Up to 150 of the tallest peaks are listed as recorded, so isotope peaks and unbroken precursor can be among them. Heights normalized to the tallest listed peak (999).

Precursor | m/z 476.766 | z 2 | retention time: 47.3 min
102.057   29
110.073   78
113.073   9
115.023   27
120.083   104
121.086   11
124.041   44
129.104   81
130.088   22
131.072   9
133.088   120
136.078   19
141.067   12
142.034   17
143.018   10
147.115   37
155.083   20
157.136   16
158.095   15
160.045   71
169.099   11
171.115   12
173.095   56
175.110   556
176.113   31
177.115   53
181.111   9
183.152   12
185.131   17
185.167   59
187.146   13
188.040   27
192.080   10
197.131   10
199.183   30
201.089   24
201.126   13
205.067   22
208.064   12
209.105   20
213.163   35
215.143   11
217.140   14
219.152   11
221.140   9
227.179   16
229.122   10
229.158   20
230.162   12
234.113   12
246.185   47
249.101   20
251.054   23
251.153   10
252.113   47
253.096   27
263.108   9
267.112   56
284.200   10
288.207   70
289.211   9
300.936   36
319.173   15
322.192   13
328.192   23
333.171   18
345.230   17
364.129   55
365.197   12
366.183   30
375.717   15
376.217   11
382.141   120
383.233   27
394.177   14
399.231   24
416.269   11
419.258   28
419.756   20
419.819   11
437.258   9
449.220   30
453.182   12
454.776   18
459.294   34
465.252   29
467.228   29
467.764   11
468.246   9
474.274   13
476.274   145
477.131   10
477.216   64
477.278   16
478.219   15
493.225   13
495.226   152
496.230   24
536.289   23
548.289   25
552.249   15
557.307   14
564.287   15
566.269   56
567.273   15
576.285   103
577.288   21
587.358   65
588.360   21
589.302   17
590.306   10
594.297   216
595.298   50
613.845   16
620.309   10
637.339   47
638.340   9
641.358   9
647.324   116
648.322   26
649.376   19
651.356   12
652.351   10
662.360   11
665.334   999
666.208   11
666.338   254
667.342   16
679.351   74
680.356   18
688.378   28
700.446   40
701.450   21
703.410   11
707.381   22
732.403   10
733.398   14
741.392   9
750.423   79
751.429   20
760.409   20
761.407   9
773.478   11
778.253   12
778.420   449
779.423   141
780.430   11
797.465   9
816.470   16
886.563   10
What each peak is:
m/z 175.110: y2
m/z 267.112: b2
m/z 382.141: b3
m/z 495.226: b4
m/z 594.297: b5
m/z 665.334: b6
m/z 333.171: b6²⁺
m/z 778.420: b7
m/z 249.101: b2-H2O
m/z 364.129: b3-H2O
m/z 576.285: b5-H2O
m/z 647.324: b6-H2O
m/z 760.409: b7-H2O
m/z 102.057: a1
m/z 467.228: a4
m/z 637.339: a6
m/z 750.423: a7
m/z 467.764: parent-H2O²⁺
m/z 157.136: int AI-CO
m/z 171.115: int VA
m/z 185.131: int AI
m/z 185.167: int LV-CO
m/z 201.126: int DL-CO
m/z 213.163: int LV
m/z 229.122: int DL
m/z 253.096: int HD
m/z 284.200: int LVA
m/z 328.192: int DLV
m/z 366.183: int HDL
m/z 399.231: int DLVA
m/z 465.252: int HDLV
m/z 110.073: immonium H
m/z 176.113: y2 iso1
m/z 496.230: b4 iso1
m/z 577.288: b5-H2O iso1
m/z 595.298: b5 iso1
m/z 638.340: a6 iso1
m/z 648.322: b6-H2O iso1
m/z 666.338: b6 iso1
m/z 667.342: b6 iso2
m/z 751.429: a7 iso1
m/z 761.407: b7-H2O iso1
m/z 779.423: b7 iso1
m/z 780.430: b7 iso2
Call: EHDLVAIVG, almost certain
Modifications: none | Calculated monoisotopic mass: 951.5025 Da | Matched intensity: 61% | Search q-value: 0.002 | Source protein: Co-chaperonin GroES (groES, A0A2R7ZWK1) | Location: 86-94 | Species: Carnobacterium divergens | Precursor neutral mass: 951.517 Da

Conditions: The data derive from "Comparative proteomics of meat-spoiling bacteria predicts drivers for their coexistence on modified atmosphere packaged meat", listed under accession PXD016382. Sample details: material: bacterial cells; medium: meat simulation medium; time: exponential growth phase. Protein digestion was performed with trypsin. How were the spectra acquired? On Q Exactive HF-X, using HCD.